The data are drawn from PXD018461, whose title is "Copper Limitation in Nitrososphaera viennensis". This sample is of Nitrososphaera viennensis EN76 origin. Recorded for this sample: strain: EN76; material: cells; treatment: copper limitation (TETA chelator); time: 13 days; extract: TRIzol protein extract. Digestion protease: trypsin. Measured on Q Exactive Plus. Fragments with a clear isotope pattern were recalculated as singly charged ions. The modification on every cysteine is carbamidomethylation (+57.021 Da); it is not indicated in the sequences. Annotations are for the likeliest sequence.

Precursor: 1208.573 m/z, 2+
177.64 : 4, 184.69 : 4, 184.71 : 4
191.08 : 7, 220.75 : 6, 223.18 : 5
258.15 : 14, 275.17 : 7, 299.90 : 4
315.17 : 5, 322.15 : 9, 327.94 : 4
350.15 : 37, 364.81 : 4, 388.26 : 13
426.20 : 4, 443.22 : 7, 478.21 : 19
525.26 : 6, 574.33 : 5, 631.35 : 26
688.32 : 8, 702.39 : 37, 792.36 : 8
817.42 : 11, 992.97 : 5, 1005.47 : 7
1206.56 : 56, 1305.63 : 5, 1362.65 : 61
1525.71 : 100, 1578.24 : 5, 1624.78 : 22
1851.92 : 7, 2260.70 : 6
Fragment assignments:
mz,ion
275.17,y2 +QK
388.26,y3 +L
574.33,y4 +W
631.35,y5 +G
702.39,y6 +A
817.42,y7 +D
1206.56,y11
1305.63,y12 +V
1362.65,y13 +G
1525.71,y14 +Y
1624.78,y15 +V
1851.92,y17 +NL
350.15,b2 +YW
478.21,b3 +Q
792.36,b6 +SNL
258.15,y2-NH3
322.15,a2
315.17,internal SNL
443.22,internal QSNL
Proposed peptide: YWQSNLVYGVSNGMDAGWLQK (secure)
Molecular formula: C110H158N28O32S
Theoretical neutral mass: 2415.1318 Da
Bond coverage: 14 of 20
Precursor neutral mass: 2415.131 Da